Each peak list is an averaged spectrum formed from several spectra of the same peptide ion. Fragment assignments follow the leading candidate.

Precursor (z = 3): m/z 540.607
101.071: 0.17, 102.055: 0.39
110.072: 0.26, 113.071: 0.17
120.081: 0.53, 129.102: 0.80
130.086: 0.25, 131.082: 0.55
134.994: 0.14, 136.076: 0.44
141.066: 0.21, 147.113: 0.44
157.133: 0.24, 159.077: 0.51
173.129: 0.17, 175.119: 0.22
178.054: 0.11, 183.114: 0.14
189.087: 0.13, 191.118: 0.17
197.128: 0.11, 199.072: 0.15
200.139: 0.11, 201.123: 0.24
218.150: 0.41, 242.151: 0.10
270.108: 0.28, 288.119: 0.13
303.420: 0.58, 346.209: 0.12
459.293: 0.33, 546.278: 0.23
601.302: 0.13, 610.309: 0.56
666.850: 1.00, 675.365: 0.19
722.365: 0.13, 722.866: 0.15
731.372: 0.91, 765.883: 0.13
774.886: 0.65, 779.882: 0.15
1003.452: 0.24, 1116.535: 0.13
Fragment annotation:
  147.11 y1 +K
  218.15 y2 +A
  346.21 y3 +Q
  459.29 y4 +L
  675.37 y6 +TD
  546.28 y9++ +RME
  610.31 y10++ +Q
  666.85 y11++ +L
  731.37 y12++ +E
  774.89 y13++ +S
  159.08 b2 +AS
  288.12 b3 +E
  129.10 y1-H2O
  130.09 y1-NH3
  200.14 y2-H2O
  201.12 y2-NH3
  601.30 y10-H2O++
  722.37 y12-H2O++
  722.87 y12-NH3++
  765.88 y13-H2O++
  141.07 b2-H2O
  270.11 b3-H2O
  131.08 a2
  242.15 internal LQ
  101.07 imm Q
  102.06 imm E
Best match: ASELQRMETDLQAK (confidence 99%)
Elemental formula: C66H114N20O25S; Calculated monoisotopic mass: 1618.7985 Da; Intensity explained: 69%; Backbone bonds with an ion: 10 of 13; From protein: Chaperone protein Skp (skp, P0AEU7); Residues the ladder does not order: R6-E8, T9-D10

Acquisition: Species of origin: Escherichia coli. Fragmentation type: HCD.